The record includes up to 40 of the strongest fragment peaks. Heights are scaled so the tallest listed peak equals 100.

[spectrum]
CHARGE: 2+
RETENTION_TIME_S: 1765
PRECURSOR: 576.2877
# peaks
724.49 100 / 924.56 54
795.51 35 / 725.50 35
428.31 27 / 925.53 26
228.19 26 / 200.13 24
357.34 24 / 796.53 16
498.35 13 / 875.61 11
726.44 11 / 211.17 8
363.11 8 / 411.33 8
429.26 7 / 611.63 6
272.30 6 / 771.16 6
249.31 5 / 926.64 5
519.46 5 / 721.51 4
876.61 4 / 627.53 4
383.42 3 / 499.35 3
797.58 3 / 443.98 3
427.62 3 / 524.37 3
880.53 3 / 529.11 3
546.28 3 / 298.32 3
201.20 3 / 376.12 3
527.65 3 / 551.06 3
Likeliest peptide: NIEAPEPEPR [0.99]
Formula: C49H78N14O18
Backbone bonds with an ion: 7 of 9
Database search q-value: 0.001
Organism: Sus scrofa
Neutral mass: 1150.561 Da
Termini: one end was not made by the enzyme
Peak assignments: 200.13: a_2; 211.17: b_2-NH3; 228.19: b_2; 272.30: y_2; 357.34: b_3; 363.11: y_6 2+; 411.33: b_4-NH3; 428.31: b_4; 429.26: b_4 isotope; 498.35: y_4; 499.35: y_4 isotope; 519.46: y_9 2+; 627.53: y_5; 724.49: y_6; 725.50: y_6 isotope; 795.51: y_7; 796.53: y_7 isotope; 880.53: b_8; 924.56: y_8; 925.53: y_8 isotope

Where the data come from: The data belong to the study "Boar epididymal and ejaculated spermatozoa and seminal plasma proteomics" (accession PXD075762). The sample material stems from Sus scrofa domesticus. The sample: strain: Pietrain; material: ejaculated spermatozoa; health: mature fertile; fraction: gel band 3; extract: SDS extraction, SDS-PAGE in-gel tryptic digest. Protease: trypsin. Mass spectrometer: LTQ Orbitrap Velos. Fragmentation method: CID. MS2 resolution: low (0.5 m/z tolerance).